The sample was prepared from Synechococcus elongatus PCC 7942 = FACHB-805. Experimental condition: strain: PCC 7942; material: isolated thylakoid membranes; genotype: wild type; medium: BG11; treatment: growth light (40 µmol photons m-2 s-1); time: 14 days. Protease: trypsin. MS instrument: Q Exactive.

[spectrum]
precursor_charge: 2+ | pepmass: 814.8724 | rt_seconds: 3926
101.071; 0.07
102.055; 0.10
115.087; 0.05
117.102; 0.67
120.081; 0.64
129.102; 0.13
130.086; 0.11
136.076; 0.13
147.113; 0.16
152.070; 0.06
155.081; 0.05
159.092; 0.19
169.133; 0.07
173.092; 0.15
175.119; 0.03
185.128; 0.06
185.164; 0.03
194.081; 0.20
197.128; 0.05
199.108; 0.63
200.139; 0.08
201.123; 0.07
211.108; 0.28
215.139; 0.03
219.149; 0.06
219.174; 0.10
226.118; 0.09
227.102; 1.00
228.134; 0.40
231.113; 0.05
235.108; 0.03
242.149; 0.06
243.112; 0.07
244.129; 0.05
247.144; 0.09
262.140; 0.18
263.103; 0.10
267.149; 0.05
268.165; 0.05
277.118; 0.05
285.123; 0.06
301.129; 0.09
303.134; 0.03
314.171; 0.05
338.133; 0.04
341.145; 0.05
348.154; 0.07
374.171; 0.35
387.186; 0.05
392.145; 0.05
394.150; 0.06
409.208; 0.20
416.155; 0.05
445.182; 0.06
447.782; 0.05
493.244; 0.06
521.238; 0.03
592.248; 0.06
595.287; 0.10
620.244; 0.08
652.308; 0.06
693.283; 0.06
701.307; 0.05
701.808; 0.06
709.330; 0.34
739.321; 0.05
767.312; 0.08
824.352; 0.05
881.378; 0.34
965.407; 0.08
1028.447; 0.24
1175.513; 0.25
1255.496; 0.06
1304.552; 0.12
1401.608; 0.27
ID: VQPEFFGDGGWFDK (confidence 99%)
Modified residues: none; Molecular formula: C78H101N17O22; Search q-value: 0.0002; Protein: Sulfate-binding protein (sbpA, P27366)
Interpreted peaks: internal-PE 227.102, imm F 120.081, internal-PE-CO 199.108, b(2) 228.134, internal-PEF 374.171, y(8) 881.378, y(6) 709.330, b(2)-NH3 211.108, y(12) 1401.608, y(10) 1175.513, y(9) 1028.447, y(3) 409.208, imm W 159.092, y(2) 262.140, y(1) 147.113, y(1)-H2O 129.102, y(11) 1304.552, y(1)-NH3 130.086, y(4) 595.287, internal-FD 263.103, imm E 102.055, internal-GGW 301.129, internal-QP 226.118, a(2) 200.139, imm Q 101.071, y(5) 652.308, y(12)(2+) 13C 701.808, internal-PEFFGD 693.283, internal-EF 277.118, y(7) 824.352, y(12)(2+) 701.307, y(2)-H2O 244.129, internal-DGGW 416.155, internal-PEFF 521.238, internal-FD-CO 235.108